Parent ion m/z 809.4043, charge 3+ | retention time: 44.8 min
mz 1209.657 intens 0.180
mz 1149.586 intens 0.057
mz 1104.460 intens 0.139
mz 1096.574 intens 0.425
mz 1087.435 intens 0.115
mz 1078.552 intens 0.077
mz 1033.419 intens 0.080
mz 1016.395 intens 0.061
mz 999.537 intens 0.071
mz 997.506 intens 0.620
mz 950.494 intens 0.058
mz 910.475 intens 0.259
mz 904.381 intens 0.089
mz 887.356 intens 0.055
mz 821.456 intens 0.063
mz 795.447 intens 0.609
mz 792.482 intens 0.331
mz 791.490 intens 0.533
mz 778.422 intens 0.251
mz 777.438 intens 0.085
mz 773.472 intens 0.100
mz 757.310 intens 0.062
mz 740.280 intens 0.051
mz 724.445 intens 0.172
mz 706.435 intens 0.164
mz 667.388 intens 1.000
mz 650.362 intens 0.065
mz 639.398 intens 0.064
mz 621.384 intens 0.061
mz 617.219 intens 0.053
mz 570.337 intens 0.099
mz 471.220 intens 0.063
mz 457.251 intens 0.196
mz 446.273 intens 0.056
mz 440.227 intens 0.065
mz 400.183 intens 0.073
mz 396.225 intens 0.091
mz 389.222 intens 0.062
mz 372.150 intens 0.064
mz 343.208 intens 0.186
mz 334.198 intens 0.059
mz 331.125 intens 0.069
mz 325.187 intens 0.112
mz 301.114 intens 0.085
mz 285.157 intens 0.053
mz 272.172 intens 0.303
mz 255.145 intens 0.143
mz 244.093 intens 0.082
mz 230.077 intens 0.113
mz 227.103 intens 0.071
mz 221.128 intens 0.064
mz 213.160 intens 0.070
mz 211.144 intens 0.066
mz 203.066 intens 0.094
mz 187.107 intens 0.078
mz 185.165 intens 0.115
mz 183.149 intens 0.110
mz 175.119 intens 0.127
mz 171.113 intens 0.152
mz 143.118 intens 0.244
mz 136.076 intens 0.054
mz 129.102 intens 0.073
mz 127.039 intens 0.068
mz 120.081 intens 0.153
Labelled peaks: [(175.119, "y1 +R"), (272.172, "y2 +P"), (343.208, "y3 +A"), (457.251, "y4 +N"), (570.337, "y5 +I"), (667.388, "y6 +P"), (334.198, "y6++"), (795.447, "y7 +Q"), (910.475, "y8 +D"), (997.506, "y9 +S"), (1096.574, "y10 +V"), (1209.657, "y11 +I"), (171.113, "b2 +AV"), (285.157, "b3 +N"), (400.183, "b4 +D"), (471.220, "b5 +A"), (757.310, "b8 +GDN"), (904.381, "b9 +F"), (1033.419, "b10 +E"), (1104.460, "b11 +A"), (255.145, "y2-NH3"), (440.227, "y4-NH3"), (650.362, "y6-NH3"), (778.422, "y7-NH3"), (740.280, "b8-NH3"), (887.356, "b9-NH3"), (1016.395, "b10-NH3"), (1087.435, "b11-NH3"), (143.118, "a2"), (183.149, "PI-CO internal"), (185.165, "IV-CO internal"), (187.107, "VS internal"), (203.066, "SD internal"), (211.144, "PI internal"), (213.160, "IV internal"), (230.077, "ND internal"), (244.093, "DQ internal"), (301.114, "NDA internal"), (325.187, "PIN internal"), (331.125, "SDQ internal"), (396.225, "PINA internal"), (120.081, "immonium F")]
Candidate: AVNDAGDNFEAIIVSDQPINAPR
Posterior probability: 99%
Modified residues: none; Molecular formula: C104H164N30O37; Theoretical neutral mass: 2425.1874 Da; Precursor mass error: +1.5 ppm; Explained intensity: 75%; Bonds covered: 19 of 22; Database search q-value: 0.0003; Neutral mass: 2425.191 Da; Order taken from the database: A1-V2, G6-N8
Further peaks fit a co-eluting peptide: GVSPEAQELFDAISR (2+, m/z 809.91): y4 446.273, y7 821.456, y8 950.494, y9 1078.552, y10 1149.586

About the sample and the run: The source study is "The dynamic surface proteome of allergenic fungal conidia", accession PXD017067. Experimental condition: organism: Alternaria alternata; material: resting conidia. Peptides were produced with trypsin as the protease. Which instrument? Q Exactive.